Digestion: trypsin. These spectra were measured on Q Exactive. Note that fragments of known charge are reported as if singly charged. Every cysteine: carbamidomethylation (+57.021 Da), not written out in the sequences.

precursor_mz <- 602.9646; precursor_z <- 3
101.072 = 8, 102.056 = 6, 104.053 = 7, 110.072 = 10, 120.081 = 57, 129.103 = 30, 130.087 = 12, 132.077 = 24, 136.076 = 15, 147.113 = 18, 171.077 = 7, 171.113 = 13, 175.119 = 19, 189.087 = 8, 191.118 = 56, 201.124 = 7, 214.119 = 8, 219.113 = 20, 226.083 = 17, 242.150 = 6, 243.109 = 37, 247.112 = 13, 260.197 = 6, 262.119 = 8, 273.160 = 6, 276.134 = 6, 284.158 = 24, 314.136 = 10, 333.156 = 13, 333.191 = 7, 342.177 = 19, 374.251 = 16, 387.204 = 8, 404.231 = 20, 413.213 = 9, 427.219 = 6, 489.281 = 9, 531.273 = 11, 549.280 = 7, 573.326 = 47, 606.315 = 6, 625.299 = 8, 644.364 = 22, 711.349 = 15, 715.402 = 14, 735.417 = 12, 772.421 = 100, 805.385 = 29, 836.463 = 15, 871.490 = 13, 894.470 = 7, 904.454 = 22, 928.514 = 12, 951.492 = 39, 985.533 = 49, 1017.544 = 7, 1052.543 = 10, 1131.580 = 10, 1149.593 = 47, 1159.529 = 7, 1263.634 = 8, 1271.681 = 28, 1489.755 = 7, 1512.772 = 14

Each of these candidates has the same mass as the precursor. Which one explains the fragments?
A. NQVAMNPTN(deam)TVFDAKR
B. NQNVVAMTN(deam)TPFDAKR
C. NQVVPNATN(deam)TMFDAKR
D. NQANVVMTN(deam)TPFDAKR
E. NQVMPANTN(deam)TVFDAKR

Answer: A
In terms of matched b and y ions, the counts are 12 for A, 4 for B, 5 for C, 4 for D and 9 for E.

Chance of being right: 99%
Explained peaks:
immonium Q	101.072
immonium M	104.053
immonium F	120.081
y1	175.119
b2-17	226.083
b2	243.109
PTN(deam) internal	314.136
b3	342.177
y3	374.251
b4	413.213
y4	489.281
y6	735.417
y7	836.463
y8	951.492
y9	1052.543
y10-18	1131.580
y10	1149.593
y11	1263.634